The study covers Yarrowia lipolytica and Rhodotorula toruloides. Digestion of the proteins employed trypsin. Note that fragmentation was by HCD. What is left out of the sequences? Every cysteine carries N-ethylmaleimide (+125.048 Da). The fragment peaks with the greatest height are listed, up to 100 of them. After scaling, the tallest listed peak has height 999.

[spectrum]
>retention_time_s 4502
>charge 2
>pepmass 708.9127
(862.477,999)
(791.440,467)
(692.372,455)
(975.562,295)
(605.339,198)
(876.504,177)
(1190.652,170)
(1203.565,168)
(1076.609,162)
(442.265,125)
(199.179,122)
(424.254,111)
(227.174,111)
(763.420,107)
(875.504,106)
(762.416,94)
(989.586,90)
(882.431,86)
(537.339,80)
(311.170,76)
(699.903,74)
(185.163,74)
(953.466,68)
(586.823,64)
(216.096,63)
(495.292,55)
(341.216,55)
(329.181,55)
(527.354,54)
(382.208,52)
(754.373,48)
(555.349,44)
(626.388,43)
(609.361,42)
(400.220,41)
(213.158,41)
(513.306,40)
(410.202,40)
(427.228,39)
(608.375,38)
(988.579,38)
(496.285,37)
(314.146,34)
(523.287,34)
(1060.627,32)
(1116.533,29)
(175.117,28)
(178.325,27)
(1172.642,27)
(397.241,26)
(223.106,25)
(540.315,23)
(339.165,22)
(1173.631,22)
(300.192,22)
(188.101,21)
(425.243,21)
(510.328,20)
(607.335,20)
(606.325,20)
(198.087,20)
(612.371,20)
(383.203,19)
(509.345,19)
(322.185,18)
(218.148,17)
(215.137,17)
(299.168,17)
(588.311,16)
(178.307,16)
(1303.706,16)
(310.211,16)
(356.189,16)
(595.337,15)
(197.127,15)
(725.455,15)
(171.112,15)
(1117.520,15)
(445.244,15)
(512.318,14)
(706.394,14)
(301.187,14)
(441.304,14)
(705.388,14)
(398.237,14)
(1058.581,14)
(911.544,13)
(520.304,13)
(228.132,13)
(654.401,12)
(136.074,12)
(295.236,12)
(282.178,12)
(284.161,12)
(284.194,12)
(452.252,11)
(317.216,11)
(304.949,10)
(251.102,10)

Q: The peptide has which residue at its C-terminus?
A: R (arginine).

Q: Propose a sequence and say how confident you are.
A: LLNTLAVSPSVFR
Est. probability: 99%

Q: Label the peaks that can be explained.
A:
175.12	y1
188.10	internal NT-CO
197.13	internal TL-H2O
198.09	internal NT-H2O
199.18	a2
215.14	internal TL
216.10	internal NT
227.17	b2
228.13	internal LN
284.16	internal VSP
284.19	internal LAV
311.17	internal LNT-H2O
322.19	y2
329.18	internal LNT
341.22	b3
400.22	internal NTLA
424.25	b4-H2O
425.24	b4-NH3
442.27	b4
527.35	a5
537.34	b5-H2O
555.35	b5
586.82	y11-H2O 2+
588.31	y5-NH3
605.34	y5
608.38	b6-H2O
609.36	b6-NH3
626.39	b6
692.37	y6
699.90	p-H2O 2+
725.46	b7
791.44	y7
862.48	y8
975.56	y9
1076.61	y10
1172.64	y11-H2O
1173.63	y11-NH3
1190.65	y11
Probable co-eluting peptide: LGANAILGVSMAVAK, 2+, precursor 707.91. Ions: b2 171.11, y2 218.15, y3 317.22, b5 427.23, b6 540.32, y6 606.33, y8 762.42, y9 875.50, y10 988.58